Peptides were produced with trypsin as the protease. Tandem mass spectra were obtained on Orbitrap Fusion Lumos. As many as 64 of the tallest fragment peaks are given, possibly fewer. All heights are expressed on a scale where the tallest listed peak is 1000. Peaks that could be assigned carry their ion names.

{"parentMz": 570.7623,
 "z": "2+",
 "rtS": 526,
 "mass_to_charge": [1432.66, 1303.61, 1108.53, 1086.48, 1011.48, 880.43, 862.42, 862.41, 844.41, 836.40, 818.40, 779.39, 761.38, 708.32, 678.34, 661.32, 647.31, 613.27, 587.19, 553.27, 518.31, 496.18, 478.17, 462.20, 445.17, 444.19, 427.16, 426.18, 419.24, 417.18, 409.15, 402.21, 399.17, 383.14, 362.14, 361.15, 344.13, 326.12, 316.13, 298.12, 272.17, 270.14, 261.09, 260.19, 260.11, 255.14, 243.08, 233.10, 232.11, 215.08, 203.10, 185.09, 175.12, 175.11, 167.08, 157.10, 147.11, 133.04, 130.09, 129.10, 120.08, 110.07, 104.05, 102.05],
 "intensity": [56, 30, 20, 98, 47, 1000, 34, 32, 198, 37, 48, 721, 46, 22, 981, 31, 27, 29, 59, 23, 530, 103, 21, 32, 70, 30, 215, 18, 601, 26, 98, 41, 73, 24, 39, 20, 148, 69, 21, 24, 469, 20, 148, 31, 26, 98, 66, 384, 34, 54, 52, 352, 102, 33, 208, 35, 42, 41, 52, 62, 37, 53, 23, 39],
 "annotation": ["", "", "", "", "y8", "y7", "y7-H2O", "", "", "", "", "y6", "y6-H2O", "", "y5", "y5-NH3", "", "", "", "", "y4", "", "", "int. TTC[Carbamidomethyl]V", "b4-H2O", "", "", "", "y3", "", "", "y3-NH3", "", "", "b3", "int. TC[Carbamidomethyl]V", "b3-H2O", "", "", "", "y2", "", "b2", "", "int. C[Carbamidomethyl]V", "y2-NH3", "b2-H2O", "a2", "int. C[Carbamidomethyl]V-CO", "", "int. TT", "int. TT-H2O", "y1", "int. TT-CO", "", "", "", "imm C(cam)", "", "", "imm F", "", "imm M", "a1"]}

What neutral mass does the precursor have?
1139.510 Da, which is the difference m/z − 1.00728 multiplied by 2.

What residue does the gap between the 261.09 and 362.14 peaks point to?
The difference is 101.05, which corresponds to threonine (T), residue mass 101.05.

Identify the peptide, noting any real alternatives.
EMTTC[Carbamidomethyl]VFPR
Est. probability: 0.99

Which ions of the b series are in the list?
b2 and b3.

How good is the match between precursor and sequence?
Using the theoretical m/z of 570.7625, one obtains an error of -0.3 ppm.

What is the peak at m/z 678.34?
What appears at m/z 678.34 is y5, namely the last 5 residues (CVFPR), charge 1+.

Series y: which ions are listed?
y1, y2, y3, y4, y5, y6, y7 and y8.